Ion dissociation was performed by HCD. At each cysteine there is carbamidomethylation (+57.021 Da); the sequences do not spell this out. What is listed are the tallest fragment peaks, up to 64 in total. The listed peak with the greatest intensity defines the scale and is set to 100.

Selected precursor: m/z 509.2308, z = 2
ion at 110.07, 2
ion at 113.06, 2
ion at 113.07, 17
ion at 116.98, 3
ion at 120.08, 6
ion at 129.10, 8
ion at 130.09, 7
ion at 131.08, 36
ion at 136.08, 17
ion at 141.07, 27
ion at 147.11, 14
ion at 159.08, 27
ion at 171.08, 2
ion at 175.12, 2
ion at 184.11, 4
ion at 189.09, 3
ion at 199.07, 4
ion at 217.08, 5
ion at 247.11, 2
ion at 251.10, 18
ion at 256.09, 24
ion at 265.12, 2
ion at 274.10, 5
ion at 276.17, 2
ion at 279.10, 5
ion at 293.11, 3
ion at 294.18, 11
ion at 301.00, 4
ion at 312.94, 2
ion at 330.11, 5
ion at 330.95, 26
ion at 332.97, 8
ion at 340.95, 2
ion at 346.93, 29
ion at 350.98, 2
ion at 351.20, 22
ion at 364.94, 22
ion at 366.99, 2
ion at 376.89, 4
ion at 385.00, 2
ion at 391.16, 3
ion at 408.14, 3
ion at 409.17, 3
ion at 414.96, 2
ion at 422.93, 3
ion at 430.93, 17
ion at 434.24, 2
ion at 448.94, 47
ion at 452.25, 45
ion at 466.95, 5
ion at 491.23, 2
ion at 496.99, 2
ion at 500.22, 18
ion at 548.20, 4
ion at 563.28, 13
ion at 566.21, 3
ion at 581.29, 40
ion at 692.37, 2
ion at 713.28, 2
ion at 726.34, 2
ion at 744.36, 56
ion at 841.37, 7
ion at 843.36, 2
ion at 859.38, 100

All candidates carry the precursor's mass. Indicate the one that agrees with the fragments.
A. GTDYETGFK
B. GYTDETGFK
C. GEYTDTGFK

GTDYETGFK, choice A.

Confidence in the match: very strong
Fragment matches:
y1+: 147.11
y2+: 294.18
y3+: 351.20
y4+: 452.25
y5+: 581.29
y6+: 744.36
y7+: 859.38
b2+: 159.08
b3+: 274.10
b5+: 566.21
y1-H2O+: 129.10
y1-NH3+: 130.09
y2-H2O+: 276.17
y4-H2O+: 434.24
y5-H2O+: 563.28
y6-H2O+: 726.34
y7-H2O+: 841.37
b2-H2O+: 141.07
b3-H2O+: 256.09
b5-H2O+: 548.20
a2+: 131.08
precursor-H2O++: 500.22
internal TD-CO: 189.09
internal TD-H2O: 199.07
internal TD: 217.08
internal DY-CO: 251.10
internal YE-CO: 265.12
internal DY: 279.10
internal YE: 293.11
internal DYE: 408.14
immonium F: 120.08
immonium Y: 136.08